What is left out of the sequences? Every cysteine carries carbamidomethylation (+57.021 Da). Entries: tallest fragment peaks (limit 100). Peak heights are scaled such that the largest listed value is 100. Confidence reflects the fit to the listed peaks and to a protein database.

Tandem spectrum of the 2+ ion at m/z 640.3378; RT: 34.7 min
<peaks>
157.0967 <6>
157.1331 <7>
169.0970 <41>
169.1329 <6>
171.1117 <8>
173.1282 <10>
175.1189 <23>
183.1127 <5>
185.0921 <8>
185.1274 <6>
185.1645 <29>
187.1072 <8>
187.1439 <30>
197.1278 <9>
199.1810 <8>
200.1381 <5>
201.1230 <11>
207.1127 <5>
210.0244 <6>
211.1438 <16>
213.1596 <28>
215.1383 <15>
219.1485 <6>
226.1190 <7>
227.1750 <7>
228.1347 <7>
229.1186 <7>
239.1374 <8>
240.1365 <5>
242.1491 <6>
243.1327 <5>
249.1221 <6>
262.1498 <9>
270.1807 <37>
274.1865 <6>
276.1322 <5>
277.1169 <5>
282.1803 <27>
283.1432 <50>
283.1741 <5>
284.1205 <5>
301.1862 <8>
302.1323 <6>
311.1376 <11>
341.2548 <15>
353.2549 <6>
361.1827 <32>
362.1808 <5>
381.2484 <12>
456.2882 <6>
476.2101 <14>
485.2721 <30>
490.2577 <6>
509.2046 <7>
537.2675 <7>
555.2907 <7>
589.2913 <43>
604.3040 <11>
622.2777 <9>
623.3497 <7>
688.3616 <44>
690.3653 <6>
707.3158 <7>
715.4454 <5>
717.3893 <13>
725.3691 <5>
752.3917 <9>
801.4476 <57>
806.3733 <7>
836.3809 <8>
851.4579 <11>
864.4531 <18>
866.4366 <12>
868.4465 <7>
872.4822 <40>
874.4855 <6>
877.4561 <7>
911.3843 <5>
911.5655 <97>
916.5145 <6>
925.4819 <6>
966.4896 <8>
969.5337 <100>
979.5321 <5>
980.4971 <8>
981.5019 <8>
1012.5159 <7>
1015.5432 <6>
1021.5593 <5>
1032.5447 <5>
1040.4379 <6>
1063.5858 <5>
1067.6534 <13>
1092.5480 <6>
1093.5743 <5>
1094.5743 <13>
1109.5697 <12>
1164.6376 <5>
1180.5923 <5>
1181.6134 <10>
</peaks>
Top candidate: YFPALVIDGER
Est. probability: 99%
Modified residues: none | Elemental formula: C60H90N14O17 | Monoisotopic mass: 1278.6608 Da | Precursor mass error: +0.2 ppm | Share of listed intensity explained: 36% | Protein: Ganglioside-induced differentiation-associated-protein 2 (LOC107775199, A0A1S3YEF4) | Precursor neutral mass: 1278.661 Da
Interpreted peaks: y1 (175.1189), y3 (361.1827), y4 (476.2101), y5 (589.2913), y6 (688.3616), y7 (801.4476), y8 (872.4822), y9 (969.5337), y9²⁺ (485.2721), b2 (311.1376), a2 (283.1432), internal PAL (282.1803), internal PALV (381.2484)
Probable co-eluting peptide: LVGVPVVTVQLR, charge 2, m/z 640.41; its peaks: b2 (213.1596), b3 (270.1807), y6 (715.4454), y8 (911.5655), y10 (1067.6534)

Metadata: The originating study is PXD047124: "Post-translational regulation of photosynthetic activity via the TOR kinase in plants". Organism of origin: Nicotiana benthamiana. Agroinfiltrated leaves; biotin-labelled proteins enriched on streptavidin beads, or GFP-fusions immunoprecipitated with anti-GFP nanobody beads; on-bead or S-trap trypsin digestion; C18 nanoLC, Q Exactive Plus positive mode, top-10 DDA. Experimental condition: material: leaf; treatment: biotin labelling; extract: streptavidin enrichment of biotinylated proteins. For digestion, trypsin was used. MS2 fragmentation method: HCD.